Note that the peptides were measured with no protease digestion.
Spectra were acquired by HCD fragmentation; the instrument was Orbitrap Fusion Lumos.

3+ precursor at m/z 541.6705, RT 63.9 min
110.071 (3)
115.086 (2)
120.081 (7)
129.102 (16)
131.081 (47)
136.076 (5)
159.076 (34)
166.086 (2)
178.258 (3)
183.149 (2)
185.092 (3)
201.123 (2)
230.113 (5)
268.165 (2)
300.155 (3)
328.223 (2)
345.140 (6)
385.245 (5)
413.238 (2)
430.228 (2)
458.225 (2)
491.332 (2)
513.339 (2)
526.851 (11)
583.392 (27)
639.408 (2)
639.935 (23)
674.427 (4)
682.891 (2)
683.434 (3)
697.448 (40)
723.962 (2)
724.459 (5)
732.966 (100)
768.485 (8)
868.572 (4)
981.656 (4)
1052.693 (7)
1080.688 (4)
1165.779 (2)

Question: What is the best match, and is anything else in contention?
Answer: SAADIIALARKKGPLV - 0.99

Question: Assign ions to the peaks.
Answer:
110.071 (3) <?>
115.086 (2) <?>
120.081 (7) <?>
129.102 (16) <?>
131.081 (47) <a2+>
136.076 (5) <?>
159.076 (34) <b2+>
166.086 (2) <?>
178.258 (3) <?>
183.149 (2) <?>
185.092 (3) <?>
201.123 (2) <?>
230.113 (5) <b3+>
268.165 (2) <internal GPL>
300.155 (3) <internal ADI>
328.223 (2) <y3+>
345.140 (6) <b4+>
385.245 (5) <y4+>
413.238 (2) <internal ADII>
430.228 (2) <a5+>
458.225 (2) <b5+>
491.332 (2) <y9++>
513.339 (2) <y5+>
526.851 (11) <y10++>
583.392 (27) <y11++>
639.408 (2) <?>
639.935 (23) <y12++>
674.427 (4) <?>
682.891 (2) <?>
683.434 (3) <?>
697.448 (40) <y13++>
723.962 (2) <y14-H2O++>
724.459 (5) <y14-NH3++>
732.966 (100) <y14++>
768.485 (8) <y15++>
868.572 (4) <y8+>
981.656 (4) <y9+>
1052.693 (7) <y10+>
1080.688 (4) <?>
1165.779 (2) <y11+>